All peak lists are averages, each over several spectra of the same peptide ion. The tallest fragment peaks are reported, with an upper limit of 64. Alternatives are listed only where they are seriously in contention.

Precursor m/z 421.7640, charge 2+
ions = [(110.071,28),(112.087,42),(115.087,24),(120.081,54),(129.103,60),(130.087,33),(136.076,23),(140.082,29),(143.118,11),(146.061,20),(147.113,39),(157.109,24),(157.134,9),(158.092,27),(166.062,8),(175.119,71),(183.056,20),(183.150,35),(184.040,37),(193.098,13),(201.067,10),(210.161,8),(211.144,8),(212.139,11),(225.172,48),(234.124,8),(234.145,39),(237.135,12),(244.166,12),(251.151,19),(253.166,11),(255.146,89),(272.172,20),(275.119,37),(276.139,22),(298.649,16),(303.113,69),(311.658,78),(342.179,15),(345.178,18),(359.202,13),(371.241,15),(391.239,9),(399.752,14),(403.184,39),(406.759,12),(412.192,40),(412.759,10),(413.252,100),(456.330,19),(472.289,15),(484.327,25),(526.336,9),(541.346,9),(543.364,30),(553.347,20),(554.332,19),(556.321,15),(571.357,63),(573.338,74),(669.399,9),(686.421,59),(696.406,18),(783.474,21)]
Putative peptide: RITLSPR
Estimated confidence: 0.99
Formula: C36H67N13O10 | Matched intensity: 42% | Residues the ladder does not order: none
Ions assigned:
* 413.252 = precursor-NH3^2
* 255.146 = y2-NH3
* 573.338 = y5
* 175.119 = y1
* 571.357 = b5
* 686.421 = y6
* 112.087 = immonium R-NH3
* 543.364 = a5
* 158.092 = y1-NH3
* 484.327 = b4
* 157.109 = y1-H2O
* 272.172 = y2
* 553.347 = b5-H2O
* 456.330 = a4
* 554.332 = b5-NH3
* 342.179 = y3-NH3
* 472.289 = y4
* 371.241 = b3
* 359.202 = y3
* 253.166 = b2-NH3
* 412.759 = precursor-H2O^2
* 669.399 = y6-NH3

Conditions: Source organism: Escherichia coli. Which fragmentation method? HCD.